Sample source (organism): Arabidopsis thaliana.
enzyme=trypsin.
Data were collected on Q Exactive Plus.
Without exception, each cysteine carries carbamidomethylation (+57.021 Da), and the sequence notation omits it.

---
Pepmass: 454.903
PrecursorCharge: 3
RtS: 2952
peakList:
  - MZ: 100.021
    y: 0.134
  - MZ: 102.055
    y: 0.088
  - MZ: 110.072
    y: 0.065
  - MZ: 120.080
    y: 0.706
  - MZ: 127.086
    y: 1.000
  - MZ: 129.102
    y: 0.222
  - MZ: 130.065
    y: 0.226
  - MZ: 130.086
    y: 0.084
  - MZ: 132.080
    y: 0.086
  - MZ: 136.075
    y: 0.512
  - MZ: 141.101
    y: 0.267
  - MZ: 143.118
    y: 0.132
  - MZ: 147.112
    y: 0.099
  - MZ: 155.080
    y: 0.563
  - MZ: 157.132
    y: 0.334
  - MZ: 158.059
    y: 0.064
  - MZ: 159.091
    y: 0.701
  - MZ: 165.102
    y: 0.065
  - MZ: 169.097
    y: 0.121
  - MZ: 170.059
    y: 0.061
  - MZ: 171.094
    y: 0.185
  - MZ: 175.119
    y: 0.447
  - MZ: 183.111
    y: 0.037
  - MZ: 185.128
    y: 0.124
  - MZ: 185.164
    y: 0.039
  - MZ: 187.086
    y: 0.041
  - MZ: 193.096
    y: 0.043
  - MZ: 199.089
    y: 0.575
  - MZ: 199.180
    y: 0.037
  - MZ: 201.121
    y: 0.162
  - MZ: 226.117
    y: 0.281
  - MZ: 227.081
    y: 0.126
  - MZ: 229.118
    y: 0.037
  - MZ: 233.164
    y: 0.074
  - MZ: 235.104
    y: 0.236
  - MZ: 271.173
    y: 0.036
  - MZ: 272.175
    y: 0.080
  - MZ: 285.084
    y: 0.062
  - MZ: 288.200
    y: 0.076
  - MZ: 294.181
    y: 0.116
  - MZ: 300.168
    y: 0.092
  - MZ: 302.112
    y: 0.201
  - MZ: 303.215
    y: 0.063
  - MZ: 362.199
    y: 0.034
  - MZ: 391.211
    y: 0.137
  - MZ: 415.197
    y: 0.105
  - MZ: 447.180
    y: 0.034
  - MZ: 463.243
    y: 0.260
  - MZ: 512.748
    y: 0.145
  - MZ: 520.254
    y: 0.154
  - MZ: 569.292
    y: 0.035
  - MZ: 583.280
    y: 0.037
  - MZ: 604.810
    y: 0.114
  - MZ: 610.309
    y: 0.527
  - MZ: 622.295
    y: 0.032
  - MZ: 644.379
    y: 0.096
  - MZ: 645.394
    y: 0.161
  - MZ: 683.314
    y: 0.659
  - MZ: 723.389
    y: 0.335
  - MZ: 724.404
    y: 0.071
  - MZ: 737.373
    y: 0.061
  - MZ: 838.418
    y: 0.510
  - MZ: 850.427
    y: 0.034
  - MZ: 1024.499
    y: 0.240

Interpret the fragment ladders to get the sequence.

For precursor m/z 454.903 and charge 3+: neutral mass 1361.687 Da.

y fragments, read from the C-terminus, starting with one water and one proton (19.018):
y1 175.119: +156.101 = R
y2 303.215: +128.096 = K
y3 463.243: +160.028 = C(+57.02)
y4 610.309: +147.066 = F
y5 723.389: +113.080 = L/I
y6 838.418: +115.029 = D
y7 1024.499: +186.081 = W
Step from the final y ion to the whole peptide (MH+): 338.20 = an open gap

The b series goes from the N-terminus, and its starting value is a proton (1.007):
b2 155.080: +154.073 = tentatively G + P, order unknown
b3 226.117: +71.037 = A

b 226.117 plus y 1024.499 differs from the neutral mass plus two protons by 113.09 = L/I

The steps fix [gap 154.073]ALWDLFCKR, where a mass stands for residues that they leave open. L stands for leucine or isoleucine, which have the same mass.

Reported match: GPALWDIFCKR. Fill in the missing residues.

154.073: GP, 154.074 by calculation
Its calculated mass is 1361.691 Da, and the precursor gives 1361.687.

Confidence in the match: 99%
What each peak is: 127.086 = a(2), 120.080 = Imm-F, 159.091 = Imm-W, 155.080 = b(2), 610.309 = y(4), 838.418 = y(6), 175.119 = y(1), 723.389 = y(5), 157.132 = internal AL-CO, 226.117 = b(3), 141.101 = internal PA-CO, 463.243 = y(3), 1024.499 = y(7), 302.112 = internal WD, 201.121 = internal DI-CO, 512.748 = y(7)^2+, 185.128 = internal AL, 169.097 = internal PA, 604.810 = y(9)^2+, 415.197 = internal LWD, 300.168 = internal LW, 272.175 = internal LW-CO, 303.215 = y(2), 229.118 = internal DI, 583.280 = internal PALWD, 569.292 = y(8)^2+, 362.199 = y(5)^2+, 622.295 = b(6)-H2O